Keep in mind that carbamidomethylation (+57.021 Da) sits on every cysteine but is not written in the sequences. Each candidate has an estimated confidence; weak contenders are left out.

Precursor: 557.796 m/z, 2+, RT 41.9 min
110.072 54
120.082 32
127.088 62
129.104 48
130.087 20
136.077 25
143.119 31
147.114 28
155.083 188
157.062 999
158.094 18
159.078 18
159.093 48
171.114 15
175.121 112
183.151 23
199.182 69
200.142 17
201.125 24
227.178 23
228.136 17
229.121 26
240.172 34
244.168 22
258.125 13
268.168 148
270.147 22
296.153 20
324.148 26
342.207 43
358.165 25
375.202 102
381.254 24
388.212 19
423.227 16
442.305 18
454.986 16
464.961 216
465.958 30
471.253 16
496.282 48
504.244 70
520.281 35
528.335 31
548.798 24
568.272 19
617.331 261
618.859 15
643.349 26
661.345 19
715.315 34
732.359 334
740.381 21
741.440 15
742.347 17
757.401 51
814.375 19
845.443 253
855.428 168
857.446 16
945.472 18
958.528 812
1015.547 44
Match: [Acetyl]-GGIIDLEAER (confidence 99%)
Elemental formula: C47H79N13O18; Bond coverage: 8 of 9; Source protein: E3 ubiquitin-protein ligase RNF25 (RNF25, Q96BH1); Protein's organism: Homo sapiens; Measured neutral mass: 1113.577 Da; Order not fixed by the main ion series: A8-E9
Explained peaks: 143.119 int(GI-CO) | 157.062 b2 | 158.094 y1-NH3 | 171.114 int(GI) | 175.121 y1 | 199.182 int(II-CO) | 201.125 int(ID-CO) | 227.178 int(II) | 229.121 int(ID) | 270.147 b3 | 342.207 int(IID) | 358.165 int(DLE) | 375.202 y3 | 423.227 y7++ | 471.253 y8-NH3++ | 504.244 y4 | 617.331 y5 | 732.359 y6 | 845.443 y7 | 958.528 y8 | 1015.547 y9

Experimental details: The material is from Homo sapiens. The proteins were cleaved with trypsin. Spectra were acquired by HCD fragmentation.